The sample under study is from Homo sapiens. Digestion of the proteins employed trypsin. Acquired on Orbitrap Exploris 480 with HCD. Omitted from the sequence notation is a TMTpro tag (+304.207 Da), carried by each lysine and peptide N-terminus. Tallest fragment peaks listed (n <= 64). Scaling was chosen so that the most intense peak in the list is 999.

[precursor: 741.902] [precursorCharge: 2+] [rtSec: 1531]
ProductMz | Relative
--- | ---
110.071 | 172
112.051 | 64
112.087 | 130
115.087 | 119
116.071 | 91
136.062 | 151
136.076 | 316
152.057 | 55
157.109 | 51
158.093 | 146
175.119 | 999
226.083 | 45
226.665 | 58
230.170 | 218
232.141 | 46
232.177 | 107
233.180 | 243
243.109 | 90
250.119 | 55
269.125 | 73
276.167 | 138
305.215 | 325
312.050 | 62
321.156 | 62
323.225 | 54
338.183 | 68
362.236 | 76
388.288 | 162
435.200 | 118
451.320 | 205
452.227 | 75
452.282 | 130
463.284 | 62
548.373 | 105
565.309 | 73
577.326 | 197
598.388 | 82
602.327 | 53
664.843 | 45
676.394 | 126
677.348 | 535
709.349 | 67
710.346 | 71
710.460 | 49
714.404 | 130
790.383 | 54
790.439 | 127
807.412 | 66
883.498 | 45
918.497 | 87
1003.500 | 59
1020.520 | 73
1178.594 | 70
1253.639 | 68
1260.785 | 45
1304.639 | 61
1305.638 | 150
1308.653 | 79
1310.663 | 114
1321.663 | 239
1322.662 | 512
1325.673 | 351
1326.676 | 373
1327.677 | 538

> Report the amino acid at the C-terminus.
R (arginine).

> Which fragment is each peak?
112.09 = immonium R-NH3, 136.08 = immonium Y, 157.11 = y1-H2O, 158.09 = y1-NH3, 175.12 = y1, 305.22 = cleaved tag, 321.16 = y2-NH3, 338.18 = y2, 362.24 = b1, 435.20 = y3-NH3, 452.23 = y3, 463.28 = b2, 565.31 = y4, 577.33 = b3, 676.39 = b4, 790.38 = y6-NH3, 790.44 = b5, 807.41 = y6, 918.50 = b6, 1003.50 = y8-NH3, 1020.52 = y8

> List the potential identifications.
GTNVNQLNYR 99%